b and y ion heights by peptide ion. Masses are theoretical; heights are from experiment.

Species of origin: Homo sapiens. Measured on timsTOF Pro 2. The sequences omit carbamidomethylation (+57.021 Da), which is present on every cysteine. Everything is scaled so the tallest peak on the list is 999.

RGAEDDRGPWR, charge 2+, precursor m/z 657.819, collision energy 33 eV
529.237|999 b5
644.263|486 b6
671.374|351 y5
786.401|621 y6
800.365|324 b7
1158.529|468 y10

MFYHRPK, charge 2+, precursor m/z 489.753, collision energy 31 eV
400.267|753 y3
442.180|666 b3
537.326|468 y4
579.238|436 b4
700.389|999 y5
735.340|309 b5
847.457|460 y6

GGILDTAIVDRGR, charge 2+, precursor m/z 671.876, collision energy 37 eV
388.242|248 y3
503.268|553 y4
602.337|421 y5
715.421|256 y6
741.414|561 b8
786.458|528 y7
887.506|405 y8
1002.533|363 y9
1168.632|999 b12

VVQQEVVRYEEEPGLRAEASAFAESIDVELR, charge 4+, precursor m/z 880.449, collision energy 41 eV
288.203|511 y2
327.203|505 b3
372.716|212 y6^2
416.232|333 y7^2
417.246|442 y3
455.261|431 b4
469.775|557 b8^2
516.272|344 y9^2
516.314|632 y4
584.304|545 b5
615.828|551 b10^2
631.341|528 y5
680.349|505 b11^2
683.372|212 b6
744.425|568 y6
744.870|310 b12^2
782.441|396 b7
804.399|161 y15^2
831.457|758 y7
882.450|218 y16^2
960.500|379 y8
967.503|740 y18^2
1016.029|459 y19^2
1031.537|310 y9
1056.540|718 b18^2
1092.058|459 b19^2
1135.574|454 b20^2
1145.072|276 y21^2
1171.093|999 b21^2
1178.605|57 y10
1230.648|144 b10
1244.627|580 b22^2
1280.146|459 b23^2
1344.667|683 b24^2